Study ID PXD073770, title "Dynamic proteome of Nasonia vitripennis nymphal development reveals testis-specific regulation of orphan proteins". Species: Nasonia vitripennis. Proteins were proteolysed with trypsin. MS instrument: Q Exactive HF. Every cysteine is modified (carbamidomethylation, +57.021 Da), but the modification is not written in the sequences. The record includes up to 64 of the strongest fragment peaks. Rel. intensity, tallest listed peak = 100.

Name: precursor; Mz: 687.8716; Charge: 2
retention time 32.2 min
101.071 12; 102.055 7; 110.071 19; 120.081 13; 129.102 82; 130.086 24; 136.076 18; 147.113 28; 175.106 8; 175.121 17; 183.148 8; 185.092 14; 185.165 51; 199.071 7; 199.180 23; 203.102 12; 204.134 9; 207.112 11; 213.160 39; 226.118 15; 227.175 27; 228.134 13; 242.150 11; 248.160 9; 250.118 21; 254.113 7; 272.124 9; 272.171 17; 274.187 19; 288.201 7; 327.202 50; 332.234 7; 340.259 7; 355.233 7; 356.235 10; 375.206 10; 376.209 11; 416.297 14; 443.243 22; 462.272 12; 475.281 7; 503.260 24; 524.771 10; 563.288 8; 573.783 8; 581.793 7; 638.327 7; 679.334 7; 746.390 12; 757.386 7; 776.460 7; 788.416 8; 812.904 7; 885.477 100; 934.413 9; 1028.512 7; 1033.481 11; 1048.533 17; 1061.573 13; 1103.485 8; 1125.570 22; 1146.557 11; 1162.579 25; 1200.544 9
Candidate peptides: {"VLNYPQEDIRK": "99%"}
Modifications: none; Precursor error: -1.2 ppm; Intensity explained: 49%; Bond coverage: 7 of 10; Protein's organism: Nasonia vitripennis; Stretches of unproven order: Q6-D8, I9-R10
Marked peaks: immonium Q 101.07; immonium E 102.06; y1-H2O 129.10; y1-NH3 130.09; immonium Y 136.08; y1 147.11; a2 185.17; b2 213.16; b3 327.20; y3 416.30; y7++ 443.24; y8++ 524.77; y9++ 581.79; y10++ 638.33; y6 788.42; y7 885.48; y8 1048.53; y9 1162.58
Looks chimeric with: LIIVEDEGDGKGK, 2+, precursor 686.87. Ions: y2 204.13; b2 227.18; b3 340.26; y9 934.41; y10 1033.48; y11 1146.56